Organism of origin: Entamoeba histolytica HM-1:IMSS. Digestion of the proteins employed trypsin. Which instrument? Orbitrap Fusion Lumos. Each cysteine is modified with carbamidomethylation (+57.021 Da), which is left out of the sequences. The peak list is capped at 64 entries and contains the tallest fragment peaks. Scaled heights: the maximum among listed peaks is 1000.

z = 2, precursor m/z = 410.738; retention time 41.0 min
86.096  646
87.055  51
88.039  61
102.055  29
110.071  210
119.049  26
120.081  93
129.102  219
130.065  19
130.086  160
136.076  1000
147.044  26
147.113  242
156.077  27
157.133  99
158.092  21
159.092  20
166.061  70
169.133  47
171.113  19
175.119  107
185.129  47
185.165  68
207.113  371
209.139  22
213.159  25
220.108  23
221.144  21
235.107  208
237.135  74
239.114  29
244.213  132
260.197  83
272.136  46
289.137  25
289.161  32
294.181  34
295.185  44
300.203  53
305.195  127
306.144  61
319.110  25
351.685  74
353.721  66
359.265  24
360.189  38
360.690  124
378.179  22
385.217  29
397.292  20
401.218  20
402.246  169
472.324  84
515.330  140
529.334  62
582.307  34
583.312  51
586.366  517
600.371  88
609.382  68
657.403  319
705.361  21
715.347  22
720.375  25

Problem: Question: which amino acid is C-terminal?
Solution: Arginine, R.

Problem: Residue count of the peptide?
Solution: The peptide is 7 residues long.

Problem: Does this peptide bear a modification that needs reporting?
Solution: Modifications to report: none.

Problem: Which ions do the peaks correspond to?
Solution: 175.119: y1+ +R, 289.161: y2+ +N, 402.246: y3+ +L, 515.330: y4+ +I, 586.366: y5+ +A, 657.403: y6+ +A, 235.107: b2+ +YA, 306.144: b3+ +A, 158.092: y1-NH3+, 272.136: y2-NH3+, 385.217: y3-NH3+, 401.218: b4-H2O+, 207.113: a2+, 157.133: int. AI-CO, 185.129: int. AI, 86.096: L/I immonium, 87.055: N immonium, 136.076: Y immonium

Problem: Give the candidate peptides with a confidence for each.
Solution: {"YAAILNR": "99%"}

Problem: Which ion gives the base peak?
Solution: The ion observed at m/z 136.076 is Y immonium. It represents the immonium ion of tyrosine.

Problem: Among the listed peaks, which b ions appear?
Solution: b2 and b3.